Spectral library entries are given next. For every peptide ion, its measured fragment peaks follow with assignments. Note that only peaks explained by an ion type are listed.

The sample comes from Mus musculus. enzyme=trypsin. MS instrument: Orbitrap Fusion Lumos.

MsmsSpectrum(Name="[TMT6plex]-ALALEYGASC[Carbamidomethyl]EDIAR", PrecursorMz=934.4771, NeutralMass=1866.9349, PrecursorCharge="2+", x=[133.043,136.076,157.109,157.134,158.093,175.119,185.129,201.124,216.099,220.076,221.093,229.119,229.130,230.171,243.134,245.078,246.157,248.071,273.213,290.081,292.130,301.208,314.172,342.214,350.136,359.241,377.113,379.163,386.297,387.098,405.108,414.292,427.256,457.241,457.335,474.269,485.330,492.141,570.419,598.414,603.311,699.462,727.457,763.342,850.373,862.525,890.520,921.411,947.541,978.432,990.583,1018.578,1105.610,1123.481,1141.495,1252.526,1270.538,1383.621,1454.658,1509.711,1567.744], rel=[55,132,21,70,109,631,99,34,20,19,33,33,132,999,38,22,113,104,438,55,21,844,29,37,21,693,38,21,227,22,164,702,24,60,103,174,669,123,64,319,35,74,508,33,44,50,89,32,151,117,27,77,38,21,213,33,116,99,111,37,76], assignment=["C(cam) immonium","Y immonium","y1-H2O","int. LA-CO","y1-NH3","y1","int. LA","int. DI-CO","int. GAS","int. SC[Carbamidomethyl]-CO","int. YG","int. DI","y2-NH3","whole tag","int. LE","int. ED","y2","int. SC[Carbamidomethyl]","a1","int. C[Carbamidomethyl]E","int. YGA","b1","int. ALE","y3-NH3","int. EYG","y3","int. SC[Carbamidomethyl]E","int. YGAS","a2","int. C[Carbamidomethyl]ED-H2O","int. C[Carbamidomethyl]ED","b2","int. LALE","y4-NH3","a3","y4","b3","int. SC[Carbamidomethyl]ED","a4","b4","y5","a5","b5","y6","y7","a6","b6","y8","b7","y9","a8","b8","b9","y10-H2O","y10","y11-H2O","y11","y12","y13","b12","y14"])
Estimated confidence: 99%

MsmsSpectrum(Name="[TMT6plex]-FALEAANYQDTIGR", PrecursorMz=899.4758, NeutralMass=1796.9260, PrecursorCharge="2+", x=[120.081,136.076,158.093,175.119,215.114,230.171,232.141,345.224,349.245,377.240,420.282,446.273,448.276,561.362,690.404,761.440,832.479,946.522,1108.541,1350.664,1421.698], rel=[87,61,51,139,18,999,17,26,50,85,34,111,99,29,75,76,55,27,19,18,24], assignment=["F immonium","Y immonium","y1-NH3","y1","y2-NH3","whole tag","y2","y3","a1","b1","a2","y4","b2","b3","b4","b5","b6","b7","y10","y12","y13"])
Estimated confidence: 99%

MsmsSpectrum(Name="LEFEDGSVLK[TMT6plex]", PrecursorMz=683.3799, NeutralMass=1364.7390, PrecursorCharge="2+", x=[120.081,159.113,173.056,187.108,215.139,226.119,227.067,230.171,242.078,243.134,244.130,245.077,249.124,259.108,260.088,277.119,284.088,302.099,359.157,359.250,372.193,374.136,376.277,389.131,390.203,392.146,449.168,489.361,588.429,657.451,675.461,714.472,732.483,829.500,847.510,958.542,976.553,1123.621], rel=[767,18,14,17,575,41,51,348,56,664,12,46,352,71,55,234,24,38,16,18,16,14,902,13,41,82,19,999,328,17,177,30,432,45,359,73,123,52], assignment=["F immonium","int. SV-CO","int. DG","int. SV","a2","int. GSV-H2O","int. ED-H2O","whole tag","int. DGS-H2O","b2","int. GSV","int. ED","int. EF-CO","int. EF-H2O","int. DGS","int. EF","int. EDG-H2O","int. EDG","int. DGSV","y1-NH3","b3-H2O","int. FED-H2O","y1","int. EDGS","b3","int. FED","int. FEDG","y2","y3","y4-H2O","y4","y5-H2O","y5","y6-H2O","y6","y7-H2O","y7","y8"])
Estimated confidence: 99%